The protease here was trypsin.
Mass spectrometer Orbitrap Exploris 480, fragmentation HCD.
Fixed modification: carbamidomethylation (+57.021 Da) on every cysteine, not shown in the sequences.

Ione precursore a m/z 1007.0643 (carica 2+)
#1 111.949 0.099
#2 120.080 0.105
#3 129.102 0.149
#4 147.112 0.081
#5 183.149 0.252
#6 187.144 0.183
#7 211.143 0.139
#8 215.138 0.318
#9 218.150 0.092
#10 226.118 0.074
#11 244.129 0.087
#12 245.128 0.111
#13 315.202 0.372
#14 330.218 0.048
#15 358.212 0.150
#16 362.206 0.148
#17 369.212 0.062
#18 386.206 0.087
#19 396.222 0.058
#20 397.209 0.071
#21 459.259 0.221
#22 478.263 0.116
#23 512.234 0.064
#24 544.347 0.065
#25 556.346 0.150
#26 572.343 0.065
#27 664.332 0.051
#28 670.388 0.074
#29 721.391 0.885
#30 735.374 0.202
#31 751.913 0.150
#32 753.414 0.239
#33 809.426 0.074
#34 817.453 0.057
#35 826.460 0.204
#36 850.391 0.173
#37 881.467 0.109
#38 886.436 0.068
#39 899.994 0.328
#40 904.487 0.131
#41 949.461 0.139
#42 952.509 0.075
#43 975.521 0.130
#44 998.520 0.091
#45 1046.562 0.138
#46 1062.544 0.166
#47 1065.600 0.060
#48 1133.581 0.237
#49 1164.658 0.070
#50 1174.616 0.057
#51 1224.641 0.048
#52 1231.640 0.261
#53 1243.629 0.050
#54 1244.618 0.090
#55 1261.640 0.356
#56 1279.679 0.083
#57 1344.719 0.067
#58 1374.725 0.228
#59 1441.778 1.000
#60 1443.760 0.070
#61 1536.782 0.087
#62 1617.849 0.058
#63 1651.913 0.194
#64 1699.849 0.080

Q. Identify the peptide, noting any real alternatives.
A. TIFPIPLGQAASFNPQIAK [secure]

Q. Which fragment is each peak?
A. 147.11 = y1+, 218.15 = y2+, 556.35 = y5+, 670.39 = y6+, 817.45 = y7+, 904.49 = y8+, 975.52 = y9+, 1046.56 = y10+, 1174.62 = y11+, 1231.64 = y12+, 1344.72 = y13+, 1441.78 = y14+, 721.39 = y14++, 1651.91 = y16+, 826.46 = y16++, 899.99 = y17++, 215.14 = b2+, 362.21 = b3+, 459.26 = b4+, 572.34 = b5+, 129.10 = y1-H2O+, 187.14 = a2+, 544.35 = a5+, 183.15 = internal PI-CO, 211.14 = internal PI, 226.12 = internal PQ, 245.13 = internal FP, 358.21 = internal IFP, 396.22 = internal PLGQ, 120.08 = imm F

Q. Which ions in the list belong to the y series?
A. y1, y2, y5, y6, y7, y8, y9, y10, y11, y12, y13, y14, y16 and y17.

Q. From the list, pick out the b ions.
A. b2, b3, b4 and b5.

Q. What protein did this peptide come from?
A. beta-glucosidase (bglX_4, A0A6N2WM23, Bacteroides intestinalis), residues 113 to 131; the same sequence is also encoded elsewhere (other genes: 2).